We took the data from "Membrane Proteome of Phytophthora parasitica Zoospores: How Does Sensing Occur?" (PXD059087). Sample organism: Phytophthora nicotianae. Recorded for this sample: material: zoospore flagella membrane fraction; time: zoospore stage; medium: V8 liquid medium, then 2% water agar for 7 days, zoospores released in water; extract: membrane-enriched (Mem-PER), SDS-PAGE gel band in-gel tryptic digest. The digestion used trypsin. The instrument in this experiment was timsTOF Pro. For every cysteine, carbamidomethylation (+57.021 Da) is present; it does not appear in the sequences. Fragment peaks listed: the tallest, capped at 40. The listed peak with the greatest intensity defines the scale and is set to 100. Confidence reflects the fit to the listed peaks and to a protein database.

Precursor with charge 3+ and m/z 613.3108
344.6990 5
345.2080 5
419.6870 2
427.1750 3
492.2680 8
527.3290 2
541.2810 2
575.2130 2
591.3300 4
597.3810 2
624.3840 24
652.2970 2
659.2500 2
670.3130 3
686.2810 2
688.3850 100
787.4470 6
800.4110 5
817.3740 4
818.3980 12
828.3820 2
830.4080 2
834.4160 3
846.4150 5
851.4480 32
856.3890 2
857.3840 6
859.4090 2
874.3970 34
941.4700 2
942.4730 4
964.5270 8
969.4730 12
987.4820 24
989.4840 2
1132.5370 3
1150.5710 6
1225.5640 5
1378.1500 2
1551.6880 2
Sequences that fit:
  GLGTTEEWIYPVVM(+15.99)AR (90%)
Mods: oxidation on M14
Elemental formula: C83H128N20O25S
Precursor error: +1.4 ppm
Backbone bonds with an ion: 5 of 15
Ion assignments: y5 at 591.3300, y6 at 688.3850, y6^2+ at 344.6990, y7 at 851.4480, y8 at 964.5270, y14^2+ at 834.4160, b8 at 874.3970, b9 at 987.4820, y5-CH4SO at 527.3290, y6-CH4SO at 624.3840, y7-CH4SO at 787.4470, b7-H2O at 670.3130, b8-H2O at 856.3890, b9-H2O at 969.4730, b10-H2O at 1132.5370